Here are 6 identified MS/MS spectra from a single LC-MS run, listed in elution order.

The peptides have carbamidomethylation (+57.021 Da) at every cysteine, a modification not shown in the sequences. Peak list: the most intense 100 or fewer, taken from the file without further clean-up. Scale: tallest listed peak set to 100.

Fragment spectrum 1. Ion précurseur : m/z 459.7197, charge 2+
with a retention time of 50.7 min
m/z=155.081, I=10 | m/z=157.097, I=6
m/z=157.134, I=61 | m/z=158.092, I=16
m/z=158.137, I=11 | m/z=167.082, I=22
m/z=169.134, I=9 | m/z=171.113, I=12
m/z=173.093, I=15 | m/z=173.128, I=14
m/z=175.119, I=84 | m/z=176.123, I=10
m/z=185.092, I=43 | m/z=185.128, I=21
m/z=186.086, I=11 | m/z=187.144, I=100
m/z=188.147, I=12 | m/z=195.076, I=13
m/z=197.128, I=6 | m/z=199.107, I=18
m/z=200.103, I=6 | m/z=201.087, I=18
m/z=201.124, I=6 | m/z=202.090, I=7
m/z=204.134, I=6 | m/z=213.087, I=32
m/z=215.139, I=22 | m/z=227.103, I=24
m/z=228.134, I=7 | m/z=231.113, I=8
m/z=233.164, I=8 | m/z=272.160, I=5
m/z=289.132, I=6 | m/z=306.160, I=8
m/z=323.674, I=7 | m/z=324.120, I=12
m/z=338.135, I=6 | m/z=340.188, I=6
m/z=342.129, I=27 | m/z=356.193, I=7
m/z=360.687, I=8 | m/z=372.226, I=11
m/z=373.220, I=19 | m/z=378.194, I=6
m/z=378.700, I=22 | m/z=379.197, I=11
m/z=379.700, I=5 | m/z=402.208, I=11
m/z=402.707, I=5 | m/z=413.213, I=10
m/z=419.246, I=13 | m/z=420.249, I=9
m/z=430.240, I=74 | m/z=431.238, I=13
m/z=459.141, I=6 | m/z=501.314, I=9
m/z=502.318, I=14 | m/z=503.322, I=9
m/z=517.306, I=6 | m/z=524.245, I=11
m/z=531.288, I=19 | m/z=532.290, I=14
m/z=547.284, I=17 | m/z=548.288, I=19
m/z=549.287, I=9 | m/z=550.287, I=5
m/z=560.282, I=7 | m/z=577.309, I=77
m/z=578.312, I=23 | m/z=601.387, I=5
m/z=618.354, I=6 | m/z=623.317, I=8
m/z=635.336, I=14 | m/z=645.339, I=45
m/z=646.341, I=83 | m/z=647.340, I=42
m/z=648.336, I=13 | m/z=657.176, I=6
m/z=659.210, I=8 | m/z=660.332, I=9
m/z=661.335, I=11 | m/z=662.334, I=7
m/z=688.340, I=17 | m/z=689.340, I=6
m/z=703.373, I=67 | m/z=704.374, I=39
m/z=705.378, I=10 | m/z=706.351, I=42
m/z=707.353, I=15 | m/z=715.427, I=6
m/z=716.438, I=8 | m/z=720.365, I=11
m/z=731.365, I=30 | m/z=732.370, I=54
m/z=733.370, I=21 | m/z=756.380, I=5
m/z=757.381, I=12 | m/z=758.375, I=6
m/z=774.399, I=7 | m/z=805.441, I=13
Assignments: 175.12 (y1 +R), 373.22 (y3 +PT), 430.24 (y4 +G), 577.31 (y5 +F), 706.35 (y6 +E), 402.21 (y7++ +P), 213.09 (b2 +DP), 342.13 (b3 +E), 158.09 (y1-NH3), 356.19 (y3-NH3), 413.21 (y4-NH3), 560.28 (y5-NH3), 688.34 (y6-H2O), 195.08 (b2-H2O), 324.12 (b3-H2O), 185.09 (a2), 176.12 (y1 13C), 402.71 (y7++ 13C), 578.31 (y5 13C), 689.34 (y6-H2O 13C), 707.35 (y6 13C)
Top candidate: DPEFGPTR
Confidence: 99%
Alternative assignments: n/a
Elemental formula: C40H59N11O14
Cleavages seen: 6 of 7
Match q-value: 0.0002

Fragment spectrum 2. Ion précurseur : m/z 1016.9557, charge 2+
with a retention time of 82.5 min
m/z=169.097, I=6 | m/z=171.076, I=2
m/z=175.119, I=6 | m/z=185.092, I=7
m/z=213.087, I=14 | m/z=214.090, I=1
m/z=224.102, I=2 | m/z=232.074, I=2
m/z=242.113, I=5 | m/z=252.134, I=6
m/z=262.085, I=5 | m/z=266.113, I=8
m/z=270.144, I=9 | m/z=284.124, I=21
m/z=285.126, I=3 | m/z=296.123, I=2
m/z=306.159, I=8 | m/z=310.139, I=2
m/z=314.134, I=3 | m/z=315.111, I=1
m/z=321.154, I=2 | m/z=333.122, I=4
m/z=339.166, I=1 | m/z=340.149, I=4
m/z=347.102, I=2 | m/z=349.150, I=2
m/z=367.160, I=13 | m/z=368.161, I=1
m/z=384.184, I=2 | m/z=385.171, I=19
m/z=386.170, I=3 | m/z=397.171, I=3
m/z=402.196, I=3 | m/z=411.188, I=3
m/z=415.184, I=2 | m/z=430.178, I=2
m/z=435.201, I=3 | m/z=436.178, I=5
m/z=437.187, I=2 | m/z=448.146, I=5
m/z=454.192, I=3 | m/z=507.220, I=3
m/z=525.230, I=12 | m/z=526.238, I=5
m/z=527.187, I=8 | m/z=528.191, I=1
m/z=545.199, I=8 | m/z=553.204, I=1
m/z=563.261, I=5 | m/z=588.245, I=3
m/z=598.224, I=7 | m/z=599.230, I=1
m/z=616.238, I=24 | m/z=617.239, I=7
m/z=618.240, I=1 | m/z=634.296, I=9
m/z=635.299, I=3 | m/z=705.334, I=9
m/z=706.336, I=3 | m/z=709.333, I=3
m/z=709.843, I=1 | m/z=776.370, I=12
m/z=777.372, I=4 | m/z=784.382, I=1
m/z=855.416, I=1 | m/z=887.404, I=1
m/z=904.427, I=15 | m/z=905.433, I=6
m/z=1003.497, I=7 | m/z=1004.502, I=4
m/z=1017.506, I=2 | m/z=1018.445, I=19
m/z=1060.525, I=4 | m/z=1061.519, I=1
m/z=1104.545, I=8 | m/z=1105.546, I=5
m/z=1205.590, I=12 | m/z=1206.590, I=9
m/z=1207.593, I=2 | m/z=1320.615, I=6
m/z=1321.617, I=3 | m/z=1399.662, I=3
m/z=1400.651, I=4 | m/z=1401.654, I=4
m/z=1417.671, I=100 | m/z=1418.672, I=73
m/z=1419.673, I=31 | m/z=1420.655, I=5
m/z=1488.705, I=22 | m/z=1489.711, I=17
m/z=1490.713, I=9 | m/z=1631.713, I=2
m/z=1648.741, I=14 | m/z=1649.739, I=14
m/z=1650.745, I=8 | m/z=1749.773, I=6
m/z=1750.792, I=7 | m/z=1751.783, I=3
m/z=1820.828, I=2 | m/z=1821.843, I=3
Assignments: 175.12 (y1 +R), 306.16 (y2 +M), 435.20 (y3 +E), 563.26 (y4 +Q), 634.30 (y5 +A), 705.33 (y6 +A), 776.37 (y7 +A), 904.43 (y8 +Q), 1003.50 (y9 +V), 1104.55 (y10 +T), 1205.59 (y11 +T), 1320.62 (y12 +D), 1417.67 (y13 +P), 709.33 (y13++), 1488.71 (y14 +A), 1648.74 (y15 +C), 1749.77 (y16 +T), 1820.83 (y17 +A), 213.09 (b2 +DP), 284.12 (b3 +A), 385.17 (b4 +T), 545.20 (b5 +C), 616.24 (b6 +A), 887.40 (y8-NH3), 1399.66 (y13-H2O), 1400.65 (y13-NH3), 1631.71 (y15-NH3), 266.11 (b3-H2O), 367.16 (b4-H2O), 527.19 (b5-H2O), 598.22 (b6-H2O), 185.09 (a2), 588.25 (a6), 169.10 (internal PA), 232.07 (internal CA), 252.13 (internal PAT-H2O), 262.09 (internal TC), 270.14 (internal PAT), 296.12 (internal PDT-H2O), 314.13 (internal PDT), 315.11 (internal ATC-H2O), 333.12 (internal ATC), 415.18 (internal PDTT), 430.18 (internal PATC), 214.09 (b2 13C), 285.13 (b3 13C), 368.16 (b4-H2O 13C), 386.17 (b4 13C), 528.19 (b5-H2O 13C), 599.23 (b6-H2O 13C), 617.24 (b6 13C), 618.24 (b6 13C2), 635.30 (y5 13C), 706.34 (y6 13C), 777.37 (y7 13C), 905.43 (y8 13C), 1004.50 (y9 13C), 1105.55 (y10 13C), 1206.59 (y11 13C), 1207.59 (y11 13C2), 1321.62 (y12 13C), 1401.65 (y13-NH3 13C), 1418.67 (y13 13C), 1419.67 (y13 13C2), 1489.71 (y14 13C), 1490.71 (y14 13C2), 1649.74 (y15 13C), 1650.75 (y15 13C2), 1821.84 (y17 13C)
Top candidate: DPATCAPDTTVQAAAQEMR
Confidence: 99%
Alternative assignments: n/a
Elemental formula: C81H133N25O32S2
Cleavages seen: 17 of 18
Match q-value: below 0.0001

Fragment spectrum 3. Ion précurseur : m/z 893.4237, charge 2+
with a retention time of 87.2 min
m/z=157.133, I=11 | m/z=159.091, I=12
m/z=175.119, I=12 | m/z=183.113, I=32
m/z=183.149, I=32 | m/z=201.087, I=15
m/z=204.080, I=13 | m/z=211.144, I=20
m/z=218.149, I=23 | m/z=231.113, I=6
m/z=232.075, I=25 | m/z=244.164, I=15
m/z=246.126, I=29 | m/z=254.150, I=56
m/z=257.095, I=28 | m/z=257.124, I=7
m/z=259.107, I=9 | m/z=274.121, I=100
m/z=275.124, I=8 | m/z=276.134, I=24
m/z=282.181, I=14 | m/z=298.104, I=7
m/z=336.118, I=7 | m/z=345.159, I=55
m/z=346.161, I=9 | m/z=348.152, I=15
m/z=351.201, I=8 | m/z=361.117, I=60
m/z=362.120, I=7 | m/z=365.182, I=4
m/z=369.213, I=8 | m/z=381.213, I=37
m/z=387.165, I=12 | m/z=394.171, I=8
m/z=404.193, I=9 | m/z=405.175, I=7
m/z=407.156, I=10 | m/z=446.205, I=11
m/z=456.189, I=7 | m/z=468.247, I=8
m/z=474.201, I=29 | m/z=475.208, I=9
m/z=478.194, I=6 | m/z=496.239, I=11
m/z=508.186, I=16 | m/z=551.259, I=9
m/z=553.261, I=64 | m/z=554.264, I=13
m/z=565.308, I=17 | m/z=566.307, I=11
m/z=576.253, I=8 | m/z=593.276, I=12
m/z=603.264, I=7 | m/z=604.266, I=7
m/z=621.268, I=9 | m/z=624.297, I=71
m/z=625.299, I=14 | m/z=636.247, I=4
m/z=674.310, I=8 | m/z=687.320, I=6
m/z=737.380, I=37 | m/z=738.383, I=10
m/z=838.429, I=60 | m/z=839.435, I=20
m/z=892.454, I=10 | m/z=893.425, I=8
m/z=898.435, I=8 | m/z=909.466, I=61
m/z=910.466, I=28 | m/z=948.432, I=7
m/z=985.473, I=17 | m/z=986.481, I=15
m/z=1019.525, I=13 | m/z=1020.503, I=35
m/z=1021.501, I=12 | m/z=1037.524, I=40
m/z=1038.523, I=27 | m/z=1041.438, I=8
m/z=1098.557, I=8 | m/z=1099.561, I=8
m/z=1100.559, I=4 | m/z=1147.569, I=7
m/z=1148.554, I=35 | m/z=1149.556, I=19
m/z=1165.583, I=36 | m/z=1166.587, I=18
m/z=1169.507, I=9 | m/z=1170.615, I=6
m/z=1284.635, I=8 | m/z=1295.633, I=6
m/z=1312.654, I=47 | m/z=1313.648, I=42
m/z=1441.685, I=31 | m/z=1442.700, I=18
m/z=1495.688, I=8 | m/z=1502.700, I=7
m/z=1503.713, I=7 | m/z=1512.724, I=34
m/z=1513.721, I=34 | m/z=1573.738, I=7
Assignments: 218.15 (y2 +AK), 381.21 (y3 +Y), 496.24 (y4 +D), 553.26 (y5 +G), 624.30 (y6 +A), 737.38 (y7 +L), 838.43 (y8 +T), 909.47 (y9 +A), 1037.52 (y10 +Q), 1165.58 (y11 +Q), 1312.65 (y12 +F), 1441.69 (y13 +E), 1512.72 (y14 +A), 274.12 (b2 +LC), 345.16 (b3 +A), 474.20 (b4 +E), 621.27 (b5 +F), 1020.50 (y10-NH3), 1147.57 (y11-H2O), 1148.55 (y11-NH3), 1295.63 (y12-NH3), 456.19 (b4-H2O), 603.26 (b5-H2O), 246.13 (a2), 446.21 (a4), 593.28 (a5), 893.43 (p++), 201.09 (internal AE), 204.08 (internal CA-CO), 232.08 (internal CA), 257.12 (internal QQ), 276.13 (internal FQ), 336.12 (internal GDY), 348.15 (internal AEF), 361.12 (internal CAE), 387.17 (internal EFQ-H2O), 404.19 (internal FQQ), 405.18 (internal EFQ), 407.16 (internal AGDY), 508.19 (internal CAEF), 275.12 (b2 13C), 346.16 (b3 13C), 362.12 (internal CAE 13C), 475.21 (b4 13C), 554.26 (y5 13C), 625.30 (y6 13C), 738.38 (y7 13C), 839.44 (y8 13C), 910.47 (y9 13C), 1021.50 (y10-NH3 13C), 1038.52 (y10 13C), 1149.56 (y11-NH3 13C), 1166.59 (y11 13C), 1313.65 (y12 13C), 1442.70 (y13 13C), 1513.72 (y14 13C)
Top candidate: LCAEFQQATLAGDYAK
Confidence: 99%
Alternative assignments: n/a
Elemental formula: C78H120N20O26S
Cleavages seen: 13 of 15
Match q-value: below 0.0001

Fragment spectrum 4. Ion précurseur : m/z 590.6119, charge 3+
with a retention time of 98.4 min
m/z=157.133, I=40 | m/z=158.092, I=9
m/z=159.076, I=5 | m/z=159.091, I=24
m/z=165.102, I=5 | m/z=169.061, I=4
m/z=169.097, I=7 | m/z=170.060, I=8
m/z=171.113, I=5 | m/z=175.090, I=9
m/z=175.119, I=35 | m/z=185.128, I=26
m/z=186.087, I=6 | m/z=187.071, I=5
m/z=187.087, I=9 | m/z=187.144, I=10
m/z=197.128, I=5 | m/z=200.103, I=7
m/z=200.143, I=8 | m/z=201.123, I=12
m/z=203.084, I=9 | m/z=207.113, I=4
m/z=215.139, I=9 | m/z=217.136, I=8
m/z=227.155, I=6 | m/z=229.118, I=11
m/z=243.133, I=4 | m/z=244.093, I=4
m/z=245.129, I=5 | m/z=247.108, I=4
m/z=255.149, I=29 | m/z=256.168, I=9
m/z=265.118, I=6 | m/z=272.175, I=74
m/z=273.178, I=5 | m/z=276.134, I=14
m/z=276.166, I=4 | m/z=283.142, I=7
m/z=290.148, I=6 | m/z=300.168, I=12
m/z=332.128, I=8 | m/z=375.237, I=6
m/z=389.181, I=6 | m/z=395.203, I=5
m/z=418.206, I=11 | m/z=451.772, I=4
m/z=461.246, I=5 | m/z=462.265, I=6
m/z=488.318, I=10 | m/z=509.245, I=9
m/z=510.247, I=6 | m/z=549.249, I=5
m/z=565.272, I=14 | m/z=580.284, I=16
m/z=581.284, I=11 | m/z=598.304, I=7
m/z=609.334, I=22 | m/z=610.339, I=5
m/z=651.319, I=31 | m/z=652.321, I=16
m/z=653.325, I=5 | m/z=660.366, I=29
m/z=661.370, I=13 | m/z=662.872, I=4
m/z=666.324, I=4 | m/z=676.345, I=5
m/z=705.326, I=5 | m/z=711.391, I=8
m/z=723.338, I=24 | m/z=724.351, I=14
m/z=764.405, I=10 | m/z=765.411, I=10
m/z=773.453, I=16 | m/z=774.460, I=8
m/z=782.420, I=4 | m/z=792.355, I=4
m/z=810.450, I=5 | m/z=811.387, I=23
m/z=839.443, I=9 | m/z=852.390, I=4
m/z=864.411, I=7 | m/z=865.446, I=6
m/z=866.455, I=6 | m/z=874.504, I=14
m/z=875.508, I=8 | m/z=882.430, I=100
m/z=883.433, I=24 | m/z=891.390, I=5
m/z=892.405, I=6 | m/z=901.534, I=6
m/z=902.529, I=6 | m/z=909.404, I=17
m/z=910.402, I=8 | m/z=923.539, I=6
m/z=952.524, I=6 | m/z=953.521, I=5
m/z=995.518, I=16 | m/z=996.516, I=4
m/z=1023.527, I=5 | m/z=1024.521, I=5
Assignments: 175.12 (y1 +R), 565.27 (y4 +FQD), 283.14 (y4++), 666.32 (y5 +T), 723.34 (y6 +G), 852.39 (y7 +E), 909.40 (y8 +G), 290.15 (b3 +AAF), 418.21 (b4 +Q), 549.25 (b5 +M), 158.09 (y1-NH3), 705.33 (y6-H2O), 891.39 (y8-H2O), 910.40 (y8 13C)
Top candidate: AAFQMLAQGEGTFQDR
Confidence: 90%
Alternative assignments: n/a
Elemental formula: C76H116N22O25S
Cleavages seen: 9 of 15
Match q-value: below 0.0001
Further peaks fit a co-eluting peptide: WIASDFSLSR/2 at m/z 591.30, with 300.17 (b2), 375.24 (y3), 462.27 (y4), 609.33 (y5), 882.43 (y8), 995.52 (y9)

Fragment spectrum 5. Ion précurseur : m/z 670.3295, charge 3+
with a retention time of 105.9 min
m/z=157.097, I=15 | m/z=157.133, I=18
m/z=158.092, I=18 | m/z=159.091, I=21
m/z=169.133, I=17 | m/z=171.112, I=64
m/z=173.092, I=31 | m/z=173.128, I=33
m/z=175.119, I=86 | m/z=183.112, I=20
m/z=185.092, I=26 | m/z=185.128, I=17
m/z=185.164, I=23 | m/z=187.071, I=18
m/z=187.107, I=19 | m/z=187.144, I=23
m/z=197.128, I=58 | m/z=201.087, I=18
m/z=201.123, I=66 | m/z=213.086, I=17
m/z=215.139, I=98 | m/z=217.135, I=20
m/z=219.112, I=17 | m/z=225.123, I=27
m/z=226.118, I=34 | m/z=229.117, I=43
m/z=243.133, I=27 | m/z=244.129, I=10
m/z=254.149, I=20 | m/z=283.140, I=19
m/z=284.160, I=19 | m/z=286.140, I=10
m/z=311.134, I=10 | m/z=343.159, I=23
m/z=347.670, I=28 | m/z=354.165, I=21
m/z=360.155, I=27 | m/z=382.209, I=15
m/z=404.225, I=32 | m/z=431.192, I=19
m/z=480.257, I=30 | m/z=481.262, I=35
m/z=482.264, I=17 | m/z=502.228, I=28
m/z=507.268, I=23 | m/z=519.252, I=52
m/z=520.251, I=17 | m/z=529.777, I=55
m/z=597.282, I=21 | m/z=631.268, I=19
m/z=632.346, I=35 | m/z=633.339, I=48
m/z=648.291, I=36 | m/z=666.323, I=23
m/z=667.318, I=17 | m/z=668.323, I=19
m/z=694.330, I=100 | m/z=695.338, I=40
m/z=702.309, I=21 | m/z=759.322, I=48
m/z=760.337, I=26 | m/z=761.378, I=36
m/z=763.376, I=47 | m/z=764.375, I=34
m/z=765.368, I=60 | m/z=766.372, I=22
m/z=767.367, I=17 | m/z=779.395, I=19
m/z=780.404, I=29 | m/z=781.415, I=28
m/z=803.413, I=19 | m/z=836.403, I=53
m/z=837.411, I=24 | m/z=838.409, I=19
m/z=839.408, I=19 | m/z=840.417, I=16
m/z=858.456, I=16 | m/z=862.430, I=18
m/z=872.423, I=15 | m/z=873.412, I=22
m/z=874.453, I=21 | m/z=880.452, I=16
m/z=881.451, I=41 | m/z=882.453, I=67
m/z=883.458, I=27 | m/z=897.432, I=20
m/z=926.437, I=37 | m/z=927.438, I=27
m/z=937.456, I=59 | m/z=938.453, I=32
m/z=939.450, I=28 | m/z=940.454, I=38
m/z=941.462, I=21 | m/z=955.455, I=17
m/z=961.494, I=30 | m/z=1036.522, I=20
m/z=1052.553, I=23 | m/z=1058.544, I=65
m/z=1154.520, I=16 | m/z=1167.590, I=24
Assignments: 175.12 (y1 +R), 597.28 (y4 +QMY), 694.33 (y5 +P), 347.67 (y5++), 765.37 (y6 +A), 836.40 (y7 +A), 937.46 (y8 +T), 1036.52 (y9 +V), 213.09 (b2 +DP), 360.16 (b3 +F), 431.19 (b4 +A), 502.23 (b5 +A), 631.27 (b6 +E), 702.31 (b7 +A), 759.32 (b8 +G), 872.42 (b9 +L), 158.09 (y1-NH3), 955.46 (b10-H2O), 185.09 (a2), 226.12 (internal TAA-H2O), 244.13 (internal TAA), 343.16 (internal AAEA), 695.34 (y5 13C), 766.37 (y6 13C), 837.41 (y7 13C), 838.41 (y7 13C2), 839.41 (y7 13C3), 938.45 (y8 13C), 939.45 (y8 13C2)
Top candidate: DPFAAEAGLTVTAAPQMYR
Confidence: 99%
Alternative assignments: n/a
Elemental formula: C89H137N23O28S
Cleavages seen: 15 of 18
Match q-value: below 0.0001

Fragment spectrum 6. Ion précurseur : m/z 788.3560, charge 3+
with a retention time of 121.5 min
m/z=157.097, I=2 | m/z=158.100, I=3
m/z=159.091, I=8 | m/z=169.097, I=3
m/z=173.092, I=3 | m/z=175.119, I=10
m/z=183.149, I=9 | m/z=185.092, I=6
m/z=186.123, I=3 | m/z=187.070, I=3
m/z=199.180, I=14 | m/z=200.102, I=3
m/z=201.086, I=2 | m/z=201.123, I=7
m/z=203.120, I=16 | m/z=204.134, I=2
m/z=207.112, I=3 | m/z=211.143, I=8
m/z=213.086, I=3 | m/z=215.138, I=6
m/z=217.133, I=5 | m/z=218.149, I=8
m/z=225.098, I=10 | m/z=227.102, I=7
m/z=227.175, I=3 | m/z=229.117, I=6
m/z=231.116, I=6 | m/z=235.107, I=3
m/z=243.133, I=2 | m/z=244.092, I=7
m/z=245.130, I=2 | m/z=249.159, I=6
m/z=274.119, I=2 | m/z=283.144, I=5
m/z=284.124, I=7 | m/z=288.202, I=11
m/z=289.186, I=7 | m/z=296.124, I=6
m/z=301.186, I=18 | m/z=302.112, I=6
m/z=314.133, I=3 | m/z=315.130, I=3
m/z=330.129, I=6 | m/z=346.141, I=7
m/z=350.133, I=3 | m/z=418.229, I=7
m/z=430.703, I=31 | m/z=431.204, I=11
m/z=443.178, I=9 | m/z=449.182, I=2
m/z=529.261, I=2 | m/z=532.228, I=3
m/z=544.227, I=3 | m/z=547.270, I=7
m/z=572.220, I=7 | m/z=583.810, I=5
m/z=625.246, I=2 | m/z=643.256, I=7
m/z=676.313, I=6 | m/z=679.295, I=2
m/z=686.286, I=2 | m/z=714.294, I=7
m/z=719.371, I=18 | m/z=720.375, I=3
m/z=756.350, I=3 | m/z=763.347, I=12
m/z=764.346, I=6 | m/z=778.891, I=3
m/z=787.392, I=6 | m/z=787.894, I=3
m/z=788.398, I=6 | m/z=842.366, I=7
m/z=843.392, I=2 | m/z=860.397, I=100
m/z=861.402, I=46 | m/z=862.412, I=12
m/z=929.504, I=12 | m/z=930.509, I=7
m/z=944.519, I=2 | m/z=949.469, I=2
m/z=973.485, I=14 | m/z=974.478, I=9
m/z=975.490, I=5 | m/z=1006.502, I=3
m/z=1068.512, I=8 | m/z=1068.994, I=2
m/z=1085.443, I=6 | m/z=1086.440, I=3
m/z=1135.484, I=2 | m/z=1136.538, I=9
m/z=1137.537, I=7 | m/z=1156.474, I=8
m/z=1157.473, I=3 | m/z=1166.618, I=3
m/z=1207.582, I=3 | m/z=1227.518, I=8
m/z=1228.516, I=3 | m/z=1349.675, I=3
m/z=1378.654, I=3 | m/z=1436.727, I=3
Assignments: 218.15 (y2 +AK), 289.19 (y3 +A), 418.23 (y4 +E), 547.27 (y5 +E), 676.31 (y6 +E), 763.35 (y7 +S), 860.40 (y8 +P), 430.70 (y8++), 973.49 (y9 +L), 1136.54 (y10 +Y), 1207.58 (y11 +A), 231.12 (b2 +MV), 346.14 (b3 +D), 532.23 (b4 +W), 679.30 (b5 +F), 842.37 (b6 +Y), 1085.44 (b9 +ADG), 1156.47 (b10 +A), 1227.52 (b11 +A), 201.12 (y2-NH3), 529.26 (y5-H2O), 203.12 (a2), 157.10 (internal PS-CO), 173.09 (internal EA-CO), 183.15 (internal LP-CO), 185.09 (internal PS), 187.07 (internal AD), 200.10 (internal GAA), 201.09 (internal EA), 207.11 (internal YA-CO), 211.14 (internal LP), 235.11 (internal YA), 244.09 (internal ADG), 274.12 (internal DW-CO), 296.12 (internal PSE-H2O), 302.11 (internal DW), 314.13 (internal PSE), 315.13 (internal ADGA), 330.13 (internal EEA), 350.13 (internal YAD), 443.18 (internal PSEE), 449.18 (internal DWF), 572.22 (internal PSEEE), 643.26 (internal PSEEEA), 159.09 (Imm-W), 431.20 (y8++ 13C), 764.35 (y7 13C), 861.40 (y8 13C), 862.41 (y8 13C2), 1086.44 (b9 13C), 1137.54 (y10 13C), 1157.47 (b10 13C), 1228.52 (b11 13C)
Top candidate: MVDWFYADGAAYLPSEEEAAK
Confidence: 99%
Alternative assignments: n/a
Elemental formula: C108H151N23O35S
Cleavages seen: 16 of 20
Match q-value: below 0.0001

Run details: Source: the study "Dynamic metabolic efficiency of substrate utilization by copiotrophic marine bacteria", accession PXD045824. The study's record names Alteromonas macleodii and Ruegeria pomeroyi DSS-3. The sample: strain: DSS-3; material: cells; medium: acetate. Digestion protease: trypsin. These spectra were measured on Orbitrap Fusion.